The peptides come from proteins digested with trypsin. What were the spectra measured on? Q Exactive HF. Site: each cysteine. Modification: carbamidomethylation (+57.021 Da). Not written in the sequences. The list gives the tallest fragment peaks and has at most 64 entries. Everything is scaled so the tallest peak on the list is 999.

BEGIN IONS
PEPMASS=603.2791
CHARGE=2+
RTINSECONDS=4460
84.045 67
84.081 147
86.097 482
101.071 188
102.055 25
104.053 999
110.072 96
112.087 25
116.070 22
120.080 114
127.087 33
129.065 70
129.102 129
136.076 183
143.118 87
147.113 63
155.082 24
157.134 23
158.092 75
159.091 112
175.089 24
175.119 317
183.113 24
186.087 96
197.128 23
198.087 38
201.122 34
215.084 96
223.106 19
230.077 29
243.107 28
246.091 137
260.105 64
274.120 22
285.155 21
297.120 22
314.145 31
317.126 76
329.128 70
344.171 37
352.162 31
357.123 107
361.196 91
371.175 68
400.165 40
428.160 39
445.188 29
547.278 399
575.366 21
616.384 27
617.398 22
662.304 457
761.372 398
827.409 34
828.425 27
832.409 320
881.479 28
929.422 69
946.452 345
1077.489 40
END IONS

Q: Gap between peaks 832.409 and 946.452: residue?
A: With a residue mass of 114.043, asparagine (N) matches the gap of 114.043.

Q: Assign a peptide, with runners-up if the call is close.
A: {"GAMNAVDWWR": "secure"}

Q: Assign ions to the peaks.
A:
175.119 y1+ +R
361.196 y2+ +W
547.278 y3+ +W
662.304 y4+ +D
761.372 y5+ +V
832.409 y6+ +A
946.452 y7+ +N
1077.489 y8+ +M
129.065 b2+ +GA
260.105 b3+ +M
445.188 b5+ +NA
158.092 y1-NH3+
344.171 y2-NH3+
929.422 y7-NH3+
357.123 b4-NH3+
428.160 b5-NH3+
101.071 a2+
186.087 internal NA
246.091 internal MN
285.155 internal NAV
317.126 internal AMN
104.053 immonium M
112.087 immonium R-NH3
159.091 immonium W

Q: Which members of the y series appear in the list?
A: y1, y2, y3, y4, y5, y6, y7 and y8.

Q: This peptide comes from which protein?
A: Methionyl-tRNA formyltransferase (fmt, A0AAD3X869, Microbacterium maritypicum), residues 285 to 294.

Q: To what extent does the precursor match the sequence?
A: The expected m/z is 603.2797, making the error -0.9 ppm.